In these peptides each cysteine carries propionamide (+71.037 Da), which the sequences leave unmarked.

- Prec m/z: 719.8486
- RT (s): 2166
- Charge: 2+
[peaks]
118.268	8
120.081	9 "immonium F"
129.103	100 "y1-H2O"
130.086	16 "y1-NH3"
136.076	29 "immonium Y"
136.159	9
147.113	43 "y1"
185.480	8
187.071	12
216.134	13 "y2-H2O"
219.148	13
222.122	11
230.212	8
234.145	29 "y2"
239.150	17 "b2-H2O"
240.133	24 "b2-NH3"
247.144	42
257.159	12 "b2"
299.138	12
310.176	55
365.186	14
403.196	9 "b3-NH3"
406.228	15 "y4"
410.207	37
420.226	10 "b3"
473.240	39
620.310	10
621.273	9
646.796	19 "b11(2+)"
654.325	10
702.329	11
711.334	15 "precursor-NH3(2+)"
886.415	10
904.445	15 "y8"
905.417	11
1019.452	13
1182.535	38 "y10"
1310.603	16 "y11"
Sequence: KQYDSYTFTASK
Estimated confidence: high, 99%
Formula: C65H95N15O22
Precursor error: +3.5 ppm
Intensity explained: 56%
Cleavages seen: 7 of 11
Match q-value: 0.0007
Neutral mass: 1437.683 Da

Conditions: This one is from Bos taurus. Sample details: strain: German Holstein; material: kidney cortex and medulla; medium: total mixed ration, 15% crude protein. Digestion: trypsin. The instrument was Q Exactive HF.